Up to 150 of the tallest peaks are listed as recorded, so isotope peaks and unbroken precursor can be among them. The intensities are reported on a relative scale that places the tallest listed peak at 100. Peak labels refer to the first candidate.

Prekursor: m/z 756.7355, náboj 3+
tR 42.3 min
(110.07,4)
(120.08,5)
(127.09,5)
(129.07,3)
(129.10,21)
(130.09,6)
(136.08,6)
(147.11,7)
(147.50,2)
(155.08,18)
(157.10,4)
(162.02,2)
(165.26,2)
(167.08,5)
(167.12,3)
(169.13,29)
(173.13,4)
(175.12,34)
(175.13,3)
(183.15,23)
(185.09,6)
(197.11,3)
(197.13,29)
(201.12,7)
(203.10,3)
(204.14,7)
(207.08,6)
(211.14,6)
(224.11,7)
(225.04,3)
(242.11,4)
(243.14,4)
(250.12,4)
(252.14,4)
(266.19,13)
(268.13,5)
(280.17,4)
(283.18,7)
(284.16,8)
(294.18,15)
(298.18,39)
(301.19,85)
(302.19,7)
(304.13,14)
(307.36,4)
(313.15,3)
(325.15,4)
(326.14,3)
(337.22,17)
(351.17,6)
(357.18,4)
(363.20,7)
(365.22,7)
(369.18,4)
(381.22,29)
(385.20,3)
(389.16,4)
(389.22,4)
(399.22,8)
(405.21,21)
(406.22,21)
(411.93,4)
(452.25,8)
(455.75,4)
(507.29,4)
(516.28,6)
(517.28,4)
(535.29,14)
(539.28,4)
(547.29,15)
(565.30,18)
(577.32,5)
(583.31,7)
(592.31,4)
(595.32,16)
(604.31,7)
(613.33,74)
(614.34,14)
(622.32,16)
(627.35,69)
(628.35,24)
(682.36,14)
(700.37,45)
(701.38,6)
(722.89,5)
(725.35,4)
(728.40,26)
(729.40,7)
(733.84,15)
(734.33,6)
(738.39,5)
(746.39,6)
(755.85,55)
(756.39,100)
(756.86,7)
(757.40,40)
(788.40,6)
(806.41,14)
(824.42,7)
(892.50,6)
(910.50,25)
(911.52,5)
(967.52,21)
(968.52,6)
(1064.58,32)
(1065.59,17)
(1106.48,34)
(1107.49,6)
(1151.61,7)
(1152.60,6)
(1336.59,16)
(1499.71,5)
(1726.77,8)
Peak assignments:
y1: 147.11
y2: 204.14
y3: 301.19
y6: 516.28
y7: 613.33
y8: 700.37
y10: 910.50
y10 2+: 455.75
y11: 967.52
y12: 1064.58
y13: 1151.61
y16 2+: 722.89
b2: 197.13
b3: 298.18
b6: 583.31
b9: 824.42
y1-H2O: 129.10
y1-NH3: 130.09
y3-H2O: 283.18
y3-NH3: 284.16
y7-H2O: 595.32
y8-H2O: 682.36
y10-H2O: 892.50
b3-H2O: 280.17
b6-H2O: 565.30
b9-H2O: 806.41
a2: 169.13
internal PG-CO: 127.09
internal PG: 155.08
internal PS-CO: 157.10
internal PS-H2O: 167.08
internal VT-CO: 173.13
internal PL-CO: 183.15
internal PS: 185.09
internal VT: 201.12
internal PL: 211.14
internal PGS-H2O: 224.11
internal PGS: 242.11
internal PGP: 252.14
internal PPV: 294.18
internal PGGT: 313.15
internal PGPL: 365.22
internal SPPV: 381.22
internal PGPLS: 452.25
internal PGSPPV: 535.29
y3 M+1: 302.19
y6 M+1: 517.28
y8 M+1: 701.38
y11 M+1: 968.52
y12 M+1: 1065.59
y13 M+1: 1152.60
Peptide call: PVTPSTPGSPPVSPGPLSPGGTPGK
ID confidence: very high, 98%
Modifications: none
Monoisotopic mass: 2267.1798 Da
Share of listed intensity explained: 50%
Organism: Homo sapiens
Precursor neutral mass: 2267.185 Da

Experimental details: Source species: Homo sapiens. Ion dissociation was performed by HCD.